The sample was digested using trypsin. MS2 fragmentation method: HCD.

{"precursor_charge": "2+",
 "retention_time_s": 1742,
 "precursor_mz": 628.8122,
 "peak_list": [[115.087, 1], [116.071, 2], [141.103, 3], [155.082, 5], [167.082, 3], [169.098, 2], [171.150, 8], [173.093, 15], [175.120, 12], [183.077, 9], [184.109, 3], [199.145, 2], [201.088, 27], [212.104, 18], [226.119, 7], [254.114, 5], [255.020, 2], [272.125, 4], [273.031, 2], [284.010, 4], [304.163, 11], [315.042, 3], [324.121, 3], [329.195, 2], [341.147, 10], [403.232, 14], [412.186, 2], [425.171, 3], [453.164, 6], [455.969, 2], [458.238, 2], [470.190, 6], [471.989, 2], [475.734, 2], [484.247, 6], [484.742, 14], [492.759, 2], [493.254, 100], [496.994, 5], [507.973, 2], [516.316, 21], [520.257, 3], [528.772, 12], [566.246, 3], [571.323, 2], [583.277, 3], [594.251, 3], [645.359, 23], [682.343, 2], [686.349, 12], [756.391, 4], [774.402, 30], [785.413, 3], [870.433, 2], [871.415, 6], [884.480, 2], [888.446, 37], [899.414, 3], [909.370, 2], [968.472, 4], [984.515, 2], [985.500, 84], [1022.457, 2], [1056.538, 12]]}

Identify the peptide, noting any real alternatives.
EAAPNEELVQ[Deamidated]R [99%]

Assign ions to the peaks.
{"141.103": "internal AP-28", "169.098": "internal AP", "173.093": "a2", "175.120": "y1", "183.077": "b2-18", "184.109": "internal PN-28", "201.088": "b2", "212.104": "internal PN", "254.114": "b3-18", "272.125": "b3", "304.163": "y2", "341.147": "internal PNE", "403.232": "y3", "412.186": "internal APNE", "470.190": "internal PNEE", "484.247": "y8-18^2+", "484.742": "y8-17^2+", "493.254": "y8^2+", "516.316": "y4", "520.257": "y9-17^2+", "528.772": "y9^2+", "583.277": "internal PNEEL", "594.251": "b6-18", "645.359": "y5", "682.343": "internal PNEELV", "756.391": "y6-18", "774.402": "y6", "870.433": "y7-18", "871.415": "y7-17", "888.446": "y7", "968.472": "y8-17", "985.500": "y8", "1056.538": "y9"}

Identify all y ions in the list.
y1, y2, y3, y4, y5, y6, y7, y8 and y9.